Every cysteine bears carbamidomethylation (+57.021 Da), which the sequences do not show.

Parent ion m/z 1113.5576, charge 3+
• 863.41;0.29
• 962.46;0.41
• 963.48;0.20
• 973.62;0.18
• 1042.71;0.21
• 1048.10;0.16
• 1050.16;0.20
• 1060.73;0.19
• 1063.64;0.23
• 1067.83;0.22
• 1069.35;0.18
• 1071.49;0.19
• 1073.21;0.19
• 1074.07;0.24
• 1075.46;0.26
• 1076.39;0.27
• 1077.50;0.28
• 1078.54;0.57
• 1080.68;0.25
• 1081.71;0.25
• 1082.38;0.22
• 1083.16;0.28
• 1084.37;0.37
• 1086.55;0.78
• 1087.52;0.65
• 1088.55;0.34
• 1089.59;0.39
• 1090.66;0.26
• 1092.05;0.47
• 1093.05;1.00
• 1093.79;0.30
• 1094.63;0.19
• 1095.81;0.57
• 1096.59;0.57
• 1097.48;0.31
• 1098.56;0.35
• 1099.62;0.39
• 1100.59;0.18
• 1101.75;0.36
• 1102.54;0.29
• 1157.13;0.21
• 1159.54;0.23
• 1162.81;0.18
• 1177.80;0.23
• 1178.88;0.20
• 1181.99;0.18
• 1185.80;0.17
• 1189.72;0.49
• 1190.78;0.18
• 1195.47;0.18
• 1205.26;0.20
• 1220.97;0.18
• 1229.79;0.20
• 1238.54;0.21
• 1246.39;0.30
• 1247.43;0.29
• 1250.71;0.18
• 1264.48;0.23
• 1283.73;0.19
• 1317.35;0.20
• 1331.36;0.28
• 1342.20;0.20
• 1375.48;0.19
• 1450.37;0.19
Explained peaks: 863.41 y8; 962.46 y9; 963.48 y9+i; 973.62 b9; 1075.46 y10 or b20^2; 1081.71 y20^2; 1189.72 y11; 1190.78 y11+i; 1238.54 b23^2; 1331.36 b25^2
Top hit: SKPTDIFAIGFEEMVELNAGNIVNASTTNQK (confidence 90%)
Modifications: none; Chemical formula: C145H232N38O50S; Monoisotopic mass: 3337.6500 Da; Matched intensity: 15%

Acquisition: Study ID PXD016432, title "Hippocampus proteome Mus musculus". The sample comes from Mus musculus. Digestion enzyme: trypsin. Acquired on Orbitrap Fusion ETD with CID. Expect fragment mass errors of up to 0.5 m/z.